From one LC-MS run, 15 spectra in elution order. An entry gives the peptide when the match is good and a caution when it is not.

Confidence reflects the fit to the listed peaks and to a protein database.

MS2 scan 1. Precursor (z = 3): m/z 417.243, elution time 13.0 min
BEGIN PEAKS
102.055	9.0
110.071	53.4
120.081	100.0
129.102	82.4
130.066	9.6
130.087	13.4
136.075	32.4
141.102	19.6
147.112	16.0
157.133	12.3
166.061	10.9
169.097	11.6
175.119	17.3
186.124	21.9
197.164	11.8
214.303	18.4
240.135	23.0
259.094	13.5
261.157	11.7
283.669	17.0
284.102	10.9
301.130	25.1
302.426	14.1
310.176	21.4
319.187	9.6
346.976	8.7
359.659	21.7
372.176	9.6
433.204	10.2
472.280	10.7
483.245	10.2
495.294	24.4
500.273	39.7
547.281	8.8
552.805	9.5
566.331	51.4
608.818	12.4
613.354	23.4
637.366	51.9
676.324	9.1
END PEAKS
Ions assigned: [(147.112, "y1"), (310.176, "y2"), (495.294, "y3"), (566.331, "y4"), (283.669, "y4^2"), (637.366, "y5"), (319.187, "y5^2"), (500.273, "b4"), (613.354, "b5"), (129.102, "y1-H2O"), (130.087, "y1-NH3"), (552.805, "y9-NH3^2"), (483.245, "b4-NH3"), (472.280, "a4"), (372.176, "internal-IEE"), (102.055, "imm(E)"), (136.075, "imm(Y)")]
First choice: KIEEIAAK[Carbamidomethyl]YK - 90%
Formula: C57H96N14O17 | Monoisotopic mass: 1248.7078 Da | Bonds covered: 6 of 9 | Taxon: Homo sapiens

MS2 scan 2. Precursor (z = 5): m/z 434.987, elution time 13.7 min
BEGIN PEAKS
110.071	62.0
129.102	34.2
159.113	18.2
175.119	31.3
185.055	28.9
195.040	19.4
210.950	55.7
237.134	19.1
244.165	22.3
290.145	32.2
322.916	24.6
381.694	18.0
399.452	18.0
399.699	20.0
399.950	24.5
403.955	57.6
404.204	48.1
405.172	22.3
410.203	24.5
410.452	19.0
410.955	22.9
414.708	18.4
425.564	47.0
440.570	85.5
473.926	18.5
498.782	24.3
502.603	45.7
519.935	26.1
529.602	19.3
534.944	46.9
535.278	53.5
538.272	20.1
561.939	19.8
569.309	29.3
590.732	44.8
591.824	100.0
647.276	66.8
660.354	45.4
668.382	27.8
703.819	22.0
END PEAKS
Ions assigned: [(175.119, "y1"), (290.145, "y2"), (405.172, "y3"), (237.134, "b2"), (590.732, "b9^2"), (647.276, "b10^2"), (703.819, "b11^2"), (110.071, "imm(H)")]
First choice: VHK[Carbamidomethyl]EC[Carbamidomethyl]C[Carbamidomethyl]HGDLLEC[Carbamidomethyl]ADDR - 20%; alternatively VHKEC[Carbamidomethyl]C[Carbamidomethyl]H[Carbamidomethyl]GDLLEC[Carbamidomethyl]ADDR - 15%; alternatively something unlisted - 65%

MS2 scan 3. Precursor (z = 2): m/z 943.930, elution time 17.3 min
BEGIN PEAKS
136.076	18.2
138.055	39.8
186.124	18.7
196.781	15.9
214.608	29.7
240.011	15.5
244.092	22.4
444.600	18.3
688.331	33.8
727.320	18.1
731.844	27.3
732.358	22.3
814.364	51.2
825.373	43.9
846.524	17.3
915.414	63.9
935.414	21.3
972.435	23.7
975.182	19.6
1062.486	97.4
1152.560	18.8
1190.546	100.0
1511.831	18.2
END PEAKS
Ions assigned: [(814.364, "y7"), (915.414, "y8"), (1062.486, "y9"), (1190.546, "y10"), (688.331, "y11^2"), (731.844, "y12^2"), (825.373, "b7"), (972.435, "b8"), (244.092, "b3-H2O"), (935.414, "parent-NH3^2"), (136.076, "imm(Y)")]
First choice: SSSYSK[Carbamidomethyl]QFTSSTSYNR - 40%; alternatively something unlisted - 60%

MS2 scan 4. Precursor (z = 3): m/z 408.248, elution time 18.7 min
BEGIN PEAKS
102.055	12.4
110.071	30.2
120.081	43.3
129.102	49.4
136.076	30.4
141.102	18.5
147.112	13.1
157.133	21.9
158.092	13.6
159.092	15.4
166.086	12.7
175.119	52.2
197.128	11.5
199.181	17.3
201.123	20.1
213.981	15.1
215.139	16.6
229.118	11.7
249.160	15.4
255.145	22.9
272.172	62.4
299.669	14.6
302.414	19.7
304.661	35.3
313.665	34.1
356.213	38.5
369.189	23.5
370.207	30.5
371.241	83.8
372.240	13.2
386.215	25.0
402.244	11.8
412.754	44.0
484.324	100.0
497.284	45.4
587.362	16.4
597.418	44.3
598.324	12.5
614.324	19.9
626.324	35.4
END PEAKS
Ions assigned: [(175.119, "y1"), (272.172, "y2"), (371.241, "y3"), (484.324, "y4"), (369.189, "b3"), (497.284, "b4"), (626.324, "b5"), (313.665, "b5^2"), (370.207, "b6^2"), (158.092, "y1-NH3"), (255.145, "y2-NH3"), (304.661, "b5-H2O^2"), (402.244, "parent-H2O^3"), (197.128, "internal-VP"), (102.055, "imm(E)")]
First choice: [Delta:H(2)C(2)]-RGEKELLVPR - 80%; alternatively something unlisted - 20%

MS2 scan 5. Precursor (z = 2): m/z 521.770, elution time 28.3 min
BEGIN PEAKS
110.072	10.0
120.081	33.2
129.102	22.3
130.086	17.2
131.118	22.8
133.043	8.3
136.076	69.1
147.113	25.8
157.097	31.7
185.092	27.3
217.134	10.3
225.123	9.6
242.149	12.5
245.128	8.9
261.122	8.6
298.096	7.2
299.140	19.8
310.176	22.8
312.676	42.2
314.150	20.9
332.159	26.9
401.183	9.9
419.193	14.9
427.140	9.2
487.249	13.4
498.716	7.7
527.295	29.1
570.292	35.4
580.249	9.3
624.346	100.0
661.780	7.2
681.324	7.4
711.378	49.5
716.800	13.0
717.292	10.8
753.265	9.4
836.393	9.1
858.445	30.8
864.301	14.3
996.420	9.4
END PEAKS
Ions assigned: [(527.295, "y5"), (624.346, "y6"), (312.676, "y6^2"), (711.378, "y7"), (858.445, "y8"), (185.092, "b2"), (332.159, "b3"), (419.193, "b4"), (314.150, "b3-H2O"), (401.183, "b4-H2O"), (157.097, "a2"), (217.134, "internal-PF-CO"), (245.128, "internal-PF"), (120.081, "imm(F)")]
First choice: SPFSPPSPAR - 80%; alternatively something unlisted - 20%

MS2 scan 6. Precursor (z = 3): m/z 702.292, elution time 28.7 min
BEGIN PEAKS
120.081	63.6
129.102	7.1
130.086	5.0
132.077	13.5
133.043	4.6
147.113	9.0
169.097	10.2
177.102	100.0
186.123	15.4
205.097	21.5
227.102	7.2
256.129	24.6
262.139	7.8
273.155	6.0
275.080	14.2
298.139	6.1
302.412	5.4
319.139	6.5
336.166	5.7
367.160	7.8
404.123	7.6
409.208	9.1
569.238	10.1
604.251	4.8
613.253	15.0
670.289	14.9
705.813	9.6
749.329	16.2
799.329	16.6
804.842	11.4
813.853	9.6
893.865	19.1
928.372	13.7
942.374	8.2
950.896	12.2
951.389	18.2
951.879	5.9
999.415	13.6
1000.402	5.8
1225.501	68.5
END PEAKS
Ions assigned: [(147.113, "y1"), (262.139, "y2"), (409.208, "y3"), (569.238, "y4"), (670.289, "y5"), (799.329, "y6"), (928.372, "y7"), (999.415, "y8"), (1225.501, "y10"), (613.253, "y10^2"), (705.813, "y11^2"), (749.329, "y12^2"), (813.853, "y13^2"), (893.865, "y14^2"), (950.896, "y15^2"), (205.097, "b2"), (319.139, "b3"), (129.102, "y1-H2O"), (130.086, "y1-NH3"), (604.251, "y10-H2O^2"), (804.842, "y13-H2O^2"), (942.374, "y15-NH3^2"), (177.102, "a2"), (227.102, "internal-PE"), (273.155, "internal-SK[Carbamidomethyl]"), (275.080, "internal-NC[Carbamidomethyl]"), (298.139, "internal-PEA"), (404.123, "internal-NC[Carbamidomethyl]E"), (120.081, "imm(F)"), (133.043, "imm(C(cam))"), (951.389, "y15^2 isotope")]
First choice: GFNC[Carbamidomethyl]ESK[Carbamidomethyl]PEAEETC[Carbamidomethyl]FDK - 90%
Formula: C87H129N23O34S2 | Monoisotopic mass: 2103.8514 Da | Bonds covered: 14 of 16 | Taxon: Homo sapiens

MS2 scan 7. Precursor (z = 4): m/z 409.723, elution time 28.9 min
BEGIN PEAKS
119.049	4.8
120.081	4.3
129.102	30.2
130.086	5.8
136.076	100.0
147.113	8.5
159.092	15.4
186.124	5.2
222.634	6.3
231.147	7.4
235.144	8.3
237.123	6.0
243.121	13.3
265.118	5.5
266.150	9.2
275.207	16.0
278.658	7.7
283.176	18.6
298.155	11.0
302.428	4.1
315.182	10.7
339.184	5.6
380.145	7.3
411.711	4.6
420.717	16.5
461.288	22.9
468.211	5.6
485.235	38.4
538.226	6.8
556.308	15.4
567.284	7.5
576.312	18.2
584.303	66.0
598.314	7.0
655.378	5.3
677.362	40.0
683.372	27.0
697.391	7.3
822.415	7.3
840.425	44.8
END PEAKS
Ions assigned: [(147.113, "y1"), (275.207, "y2"), (461.288, "y3"), (231.147, "y3^2"), (576.312, "y4"), (677.362, "y5"), (339.184, "y5^2"), (840.425, "y6"), (420.717, "y6^2"), (598.314, "b5"), (697.391, "b6"), (129.102, "y1-H2O"), (130.086, "y1-NH3"), (222.634, "y3-NH3^2"), (822.415, "y6-H2O"), (411.711, "y6-H2O^2"), (237.123, "internal-YT-CO"), (265.118, "internal-YT"), (283.176, "internal-PK[Carbamidomethyl]"), (315.182, "internal-WK"), (380.145, "internal-YTD"), (485.235, "internal-PK[Carbamidomethyl]SD"), (584.303, "internal-PK[Carbamidomethyl]SDV"), (683.372, "internal-PK[Carbamidomethyl]SDVV"), (136.076, "imm(Y)"), (159.092, "imm(W)")]
First choice: IPK[Carbamidomethyl]SDVVYTDWKK - 50%; alternatively [Carbamidomethyl]-IPKSDVVYTDWKK - 20%; alternatively something unlisted - 30%

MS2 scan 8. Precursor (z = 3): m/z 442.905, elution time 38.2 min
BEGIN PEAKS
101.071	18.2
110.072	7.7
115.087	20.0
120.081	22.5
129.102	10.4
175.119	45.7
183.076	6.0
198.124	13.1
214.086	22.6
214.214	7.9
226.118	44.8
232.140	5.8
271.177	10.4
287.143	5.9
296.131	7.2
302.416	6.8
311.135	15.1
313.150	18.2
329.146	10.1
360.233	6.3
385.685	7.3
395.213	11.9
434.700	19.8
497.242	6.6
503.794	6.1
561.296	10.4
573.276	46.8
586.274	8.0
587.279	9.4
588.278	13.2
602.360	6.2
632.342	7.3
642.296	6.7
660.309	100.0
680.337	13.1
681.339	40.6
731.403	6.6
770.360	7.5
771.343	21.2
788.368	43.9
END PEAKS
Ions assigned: [(175.119, "y1"), (232.140, "y2"), (360.233, "y3"), (602.360, "y5"), (731.403, "y6"), (101.071, "imm(Q)")]
First choice: [Delta:H(2)C(2)]-IDQNVEELKGR - 35%; alternatively something unlisted - 65%

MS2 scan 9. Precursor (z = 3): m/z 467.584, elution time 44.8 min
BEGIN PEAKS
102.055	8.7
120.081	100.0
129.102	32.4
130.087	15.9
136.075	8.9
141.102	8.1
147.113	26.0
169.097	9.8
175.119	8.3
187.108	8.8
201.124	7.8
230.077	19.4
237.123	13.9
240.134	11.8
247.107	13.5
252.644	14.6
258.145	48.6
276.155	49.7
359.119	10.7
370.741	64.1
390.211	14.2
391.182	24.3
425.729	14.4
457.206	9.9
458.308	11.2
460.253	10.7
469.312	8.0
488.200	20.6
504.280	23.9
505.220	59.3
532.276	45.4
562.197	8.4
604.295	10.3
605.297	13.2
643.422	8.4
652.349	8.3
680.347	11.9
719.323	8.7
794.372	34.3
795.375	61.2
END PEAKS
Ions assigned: [(175.119, "y1"), (458.308, "y4"), (643.422, "y5"), (370.741, "y6^2"), (605.297, "b11-NH3^2")]
First choice: VPMMSDPK[Carbamidomethyl]AVLR - 40%; alternatively something unlisted - 60%

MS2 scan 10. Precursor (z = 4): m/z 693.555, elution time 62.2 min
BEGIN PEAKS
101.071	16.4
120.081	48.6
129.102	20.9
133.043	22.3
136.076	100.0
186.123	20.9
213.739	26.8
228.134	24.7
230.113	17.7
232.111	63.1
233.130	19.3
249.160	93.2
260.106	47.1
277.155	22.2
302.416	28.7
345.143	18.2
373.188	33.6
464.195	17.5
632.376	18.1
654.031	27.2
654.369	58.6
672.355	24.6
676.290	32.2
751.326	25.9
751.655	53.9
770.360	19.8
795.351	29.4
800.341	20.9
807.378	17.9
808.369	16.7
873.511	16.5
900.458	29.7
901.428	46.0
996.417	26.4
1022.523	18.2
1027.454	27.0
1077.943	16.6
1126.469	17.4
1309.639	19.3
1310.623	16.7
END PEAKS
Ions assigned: [(464.195, "y3"), (808.369, "y6"), (795.351, "y13^2"), (996.417, "y17^2"), (1077.943, "y18^2"), (1126.469, "y19^2"), (751.326, "y19^3"), (800.341, "y20^3"), (260.106, "b2"), (373.188, "b3"), (133.043, "a1"), (232.111, "a2"), (101.071, "imm(Q)"), (120.081, "imm(F)"), (136.076, "imm(Y)"), (751.655, "y19^3 isotope")]
First choice: C[Carbamidomethyl]VLFPYGGC[Carbamidomethyl]QGN[Deamidated]GNKFYSEKEC[Carbamidomethyl]R - 70%; alternatively C[Carbamidomethyl]VLFPYGGC[Carbamidomethyl]QGNGN[Deamidated]KFYSEKEC[Carbamidomethyl]R - 15%; alternatively something unlisted - 15%
Taxon: Homo sapiens

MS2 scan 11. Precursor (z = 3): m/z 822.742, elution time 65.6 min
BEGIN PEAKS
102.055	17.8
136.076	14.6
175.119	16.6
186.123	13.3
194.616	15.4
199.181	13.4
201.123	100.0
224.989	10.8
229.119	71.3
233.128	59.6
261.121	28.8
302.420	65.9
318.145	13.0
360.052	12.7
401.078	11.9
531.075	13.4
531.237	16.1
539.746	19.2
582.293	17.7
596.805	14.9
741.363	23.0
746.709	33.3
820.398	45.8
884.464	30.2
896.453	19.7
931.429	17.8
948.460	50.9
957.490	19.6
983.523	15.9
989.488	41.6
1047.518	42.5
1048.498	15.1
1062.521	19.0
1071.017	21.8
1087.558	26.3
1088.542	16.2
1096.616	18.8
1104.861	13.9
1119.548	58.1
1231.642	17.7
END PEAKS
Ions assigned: [(175.119, "y1"), (820.398, "y6"), (948.460, "y7"), (1047.518, "y8"), (1231.642, "y10"), (896.453, "y14^2"), (989.488, "y16^2"), (1071.017, "y17^2"), (1119.548, "y18^2"), (229.119, "b2"), (931.429, "y7-NH3"), (983.523, "y8-CH4SO"), (957.490, "y16-CH4SO^2"), (1062.521, "y17-NH3^2"), (201.123, "a2"), (233.128, "internal-PY-CO"), (261.121, "internal-PY"), (318.145, "internal-PYG"), (102.055, "imm(E)"), (136.076, "imm(Y)")]
First choice: VEPYGENFNK[Carbamidomethyl]ALVQQM[Oxidation]EQLR - 35%; alternatively something unlisted - 65%

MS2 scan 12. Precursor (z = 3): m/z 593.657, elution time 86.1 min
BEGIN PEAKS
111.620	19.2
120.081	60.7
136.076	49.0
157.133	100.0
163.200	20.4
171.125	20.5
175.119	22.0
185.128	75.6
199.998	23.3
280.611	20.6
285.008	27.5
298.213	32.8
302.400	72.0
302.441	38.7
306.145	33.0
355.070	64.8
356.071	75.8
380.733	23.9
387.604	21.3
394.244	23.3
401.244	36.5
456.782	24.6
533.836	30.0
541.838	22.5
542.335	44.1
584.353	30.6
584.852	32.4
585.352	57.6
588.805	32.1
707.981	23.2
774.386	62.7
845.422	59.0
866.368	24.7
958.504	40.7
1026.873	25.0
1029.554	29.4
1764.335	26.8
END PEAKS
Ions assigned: [(175.119, "y1"), (774.386, "y6"), (845.422, "y7"), (958.504, "y8"), (588.805, "y10^2"), (185.128, "b2"), (298.213, "b3"), (157.133, "a2"), (306.145, "internal-AYA"), (120.081, "imm(F)"), (136.076, "imm(Y)")]
First choice: ALLAYAFALAGNQDK[Carbamidomethyl]R - 70%; alternatively ALLAYAFALAGNQD[Carbamidomethyl]KR - 5%; alternatively something unlisted - 25%

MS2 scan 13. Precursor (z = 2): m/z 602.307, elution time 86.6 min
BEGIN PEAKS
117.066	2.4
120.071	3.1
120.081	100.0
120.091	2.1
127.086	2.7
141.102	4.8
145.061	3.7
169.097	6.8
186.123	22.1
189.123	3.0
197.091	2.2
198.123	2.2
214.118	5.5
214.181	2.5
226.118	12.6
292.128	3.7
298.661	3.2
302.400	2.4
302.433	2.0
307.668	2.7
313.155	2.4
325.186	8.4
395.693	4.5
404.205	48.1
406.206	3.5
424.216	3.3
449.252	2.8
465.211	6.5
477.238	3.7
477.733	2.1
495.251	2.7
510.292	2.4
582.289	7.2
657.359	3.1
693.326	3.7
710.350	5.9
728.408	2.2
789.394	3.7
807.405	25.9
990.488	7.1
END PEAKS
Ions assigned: [(510.292, "y4"), (657.359, "y5"), (728.408, "y6"), (990.488, "y8"), (214.118, "b2"), (197.091, "b2-NH3"), (186.123, "a2"), (120.081, "imm(F)")]
First choice: NVDFAFSLYK - 60%; alternatively something unlisted - 40%

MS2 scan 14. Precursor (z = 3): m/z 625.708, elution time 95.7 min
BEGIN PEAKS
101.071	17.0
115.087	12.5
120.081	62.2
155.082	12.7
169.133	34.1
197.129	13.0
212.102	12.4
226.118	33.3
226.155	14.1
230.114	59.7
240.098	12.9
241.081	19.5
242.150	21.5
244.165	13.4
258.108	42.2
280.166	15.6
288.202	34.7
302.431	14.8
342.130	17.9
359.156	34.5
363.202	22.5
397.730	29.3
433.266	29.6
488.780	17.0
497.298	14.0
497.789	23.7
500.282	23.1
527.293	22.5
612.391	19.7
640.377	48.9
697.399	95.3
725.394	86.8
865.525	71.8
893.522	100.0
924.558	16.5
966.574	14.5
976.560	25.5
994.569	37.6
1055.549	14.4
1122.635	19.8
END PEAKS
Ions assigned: [(288.202, "y2"), (500.282, "y4"), (725.394, "y6"), (363.202, "y6^2"), (242.150, "b2"), (924.558, "b8"), (101.071, "imm(Q)")]
First choice: LQVLGK[Carbamidomethyl]DLLLPQPDLR - 35%; alternatively something unlisted - 65%

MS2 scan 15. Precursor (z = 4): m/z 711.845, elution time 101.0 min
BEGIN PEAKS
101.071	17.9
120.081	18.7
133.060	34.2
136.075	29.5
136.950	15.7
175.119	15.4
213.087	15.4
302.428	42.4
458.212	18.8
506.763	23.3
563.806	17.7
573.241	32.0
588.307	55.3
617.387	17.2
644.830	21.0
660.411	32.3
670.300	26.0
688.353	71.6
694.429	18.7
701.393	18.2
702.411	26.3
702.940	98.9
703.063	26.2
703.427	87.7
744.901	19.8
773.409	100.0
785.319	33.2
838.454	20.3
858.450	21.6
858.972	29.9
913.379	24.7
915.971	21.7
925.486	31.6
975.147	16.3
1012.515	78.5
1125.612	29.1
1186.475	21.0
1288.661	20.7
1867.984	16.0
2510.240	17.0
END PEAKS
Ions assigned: [(175.119, "y1"), (588.307, "y5"), (701.393, "y6"), (838.454, "y7"), (925.486, "y8"), (1012.515, "y9"), (506.763, "y9^2"), (1125.612, "y10"), (1288.661, "y11"), (644.830, "y11^2"), (688.353, "y12^2"), (744.901, "y13^2"), (773.409, "y14^2"), (858.450, "y16^2"), (915.971, "y17^2"), (458.212, "b3"), (573.241, "b4"), (670.300, "b5"), (785.319, "b6"), (913.379, "b7"), (1186.475, "b10"), (213.087, "internal-DP"), (101.071, "imm(Q)"), (136.075, "imm(Y)")]
First choice: N[Deamidated]WRDPDQTDGLGLSYLSSHIANVER - 95%
Formula: C122H186N36O43 | Monoisotopic mass: 2843.3474 Da | Bonds covered: 19 of 24 | Taxon: Homo sapiens

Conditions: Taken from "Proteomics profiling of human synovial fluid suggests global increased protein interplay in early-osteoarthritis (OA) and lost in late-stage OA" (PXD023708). Biological source: Homo sapiens. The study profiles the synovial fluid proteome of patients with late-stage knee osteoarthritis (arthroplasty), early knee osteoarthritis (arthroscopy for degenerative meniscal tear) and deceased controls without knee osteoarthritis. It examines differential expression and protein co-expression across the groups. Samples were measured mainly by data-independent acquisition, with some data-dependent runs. Sample details: material: synovial fluid; clinical group: knee osteoarthritis. Proteolysis was carried out with trypsin. Spectra from Q Exactive HF-X, fragmentation method HCD.